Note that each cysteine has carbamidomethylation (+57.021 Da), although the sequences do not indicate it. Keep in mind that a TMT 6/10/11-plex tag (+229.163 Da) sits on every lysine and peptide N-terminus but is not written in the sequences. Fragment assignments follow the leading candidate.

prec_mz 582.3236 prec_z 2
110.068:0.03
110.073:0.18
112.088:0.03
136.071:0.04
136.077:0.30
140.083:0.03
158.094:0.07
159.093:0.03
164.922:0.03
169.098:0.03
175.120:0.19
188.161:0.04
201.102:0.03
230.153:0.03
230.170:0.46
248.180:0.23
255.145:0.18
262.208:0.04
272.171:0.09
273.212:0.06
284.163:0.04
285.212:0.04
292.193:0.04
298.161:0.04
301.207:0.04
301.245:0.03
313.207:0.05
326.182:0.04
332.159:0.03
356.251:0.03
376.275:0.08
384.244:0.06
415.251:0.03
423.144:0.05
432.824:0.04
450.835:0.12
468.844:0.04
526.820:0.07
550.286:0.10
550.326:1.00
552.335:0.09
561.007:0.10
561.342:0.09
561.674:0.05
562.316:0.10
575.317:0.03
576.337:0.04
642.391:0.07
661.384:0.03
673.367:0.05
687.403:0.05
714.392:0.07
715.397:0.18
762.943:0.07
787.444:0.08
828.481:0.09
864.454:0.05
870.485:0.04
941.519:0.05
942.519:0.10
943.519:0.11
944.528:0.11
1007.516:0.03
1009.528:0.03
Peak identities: [(175.120, "y_1 +R"), (272.171, "y_2 +P"), (787.444, "y_7"), (158.094, "y_1-NH3"), (255.145, "y_2-NH3"), (384.244, "b_2-CH4SO"), (552.335, "b_4-CH4SO"), (715.397, "b_5-CH4SO"), (828.481, "b_6-CH4SO"), (550.326, "parent-CH4SO 2+"), (112.088, "imm(R-NH3)"), (136.077, "imm(Y)"), (230.170, "whole tag")]
Possible identities:
* M[Oxidation]APAYLPR | 0.90
PTMs: oxidation on M1
Elemental formula: C50[13C]4H87N12[15N]O13S
Calculated mass: 1162.6372 Da
Share of listed intensity explained: 49%
Bonds covered: 3 of 7
Neutral mass: 1162.633 Da

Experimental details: Sample source (organism): Mus musculus. Experimental condition: material: CD4+ T cell blasts; extract: streptavidin affinity purification; mixed: p110δ-AviTag vs control pull-down, unstimulated vs TCR-stimulated. The protease here was trypsin. MS/MS on Q Exactive Plus, fragmentation by HCD.